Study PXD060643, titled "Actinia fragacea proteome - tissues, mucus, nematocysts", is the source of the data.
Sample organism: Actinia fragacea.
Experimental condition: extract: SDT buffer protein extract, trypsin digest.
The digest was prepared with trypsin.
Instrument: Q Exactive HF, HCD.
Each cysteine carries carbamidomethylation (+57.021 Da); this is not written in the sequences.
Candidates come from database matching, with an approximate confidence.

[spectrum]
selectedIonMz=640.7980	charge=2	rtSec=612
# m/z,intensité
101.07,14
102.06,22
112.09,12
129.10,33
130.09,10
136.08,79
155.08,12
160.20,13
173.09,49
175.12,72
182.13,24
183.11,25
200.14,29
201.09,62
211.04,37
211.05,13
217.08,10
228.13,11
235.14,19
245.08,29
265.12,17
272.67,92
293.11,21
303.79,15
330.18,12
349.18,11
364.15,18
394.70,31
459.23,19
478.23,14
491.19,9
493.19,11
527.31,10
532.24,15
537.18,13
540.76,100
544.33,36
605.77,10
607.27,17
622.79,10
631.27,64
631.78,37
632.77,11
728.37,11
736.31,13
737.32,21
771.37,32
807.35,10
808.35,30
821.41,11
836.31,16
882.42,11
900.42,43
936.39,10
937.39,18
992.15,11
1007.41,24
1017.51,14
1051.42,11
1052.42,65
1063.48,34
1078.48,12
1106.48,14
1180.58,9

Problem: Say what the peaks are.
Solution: 175.12 -> y1 +R, 544.33 -> y4 +NRV, 330.18 -> y5++ +D, 394.70 -> y6++ +E, 459.23 -> y7++ +E, 540.76 -> y8++ +Y, 201.09 -> b2 +AE, 364.15 -> b3 +Y, 493.19 -> b4 +E, 1007.41 -> b8, 1106.48 -> b9 +V, 527.31 -> y4-NH3, 771.37 -> y6-NH3, 900.42 -> y7-NH3, 1063.48 -> y8-NH3, 532.24 -> y8-NH3++, 173.09 -> a2, 1078.48 -> a9, 217.08 -> internal-ED-CO, 245.08 -> internal-ED, 265.12 -> internal-EY-CO, 293.11 -> internal-EY, 537.18 -> internal-YEED, 102.06 -> imm. E, 112.09 -> imm. R-NH3, 136.08 -> imm. Y

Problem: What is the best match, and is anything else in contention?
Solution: AEYEEDNRVR [0.99]

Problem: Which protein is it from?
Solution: Rootletin-like isoform X1 (LOC116290534, A0A6P8HCS5, Actinia tenebrosa), residues 1399 to 1408.

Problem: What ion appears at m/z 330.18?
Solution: The peak at m/z 330.18 belongs to y5++, i.e. the last 5 residues (DNRVR), charge 2+.

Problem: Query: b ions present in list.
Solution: b2, b3, b4, b8 and b9.

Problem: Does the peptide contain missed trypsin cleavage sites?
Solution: 1 (after R8).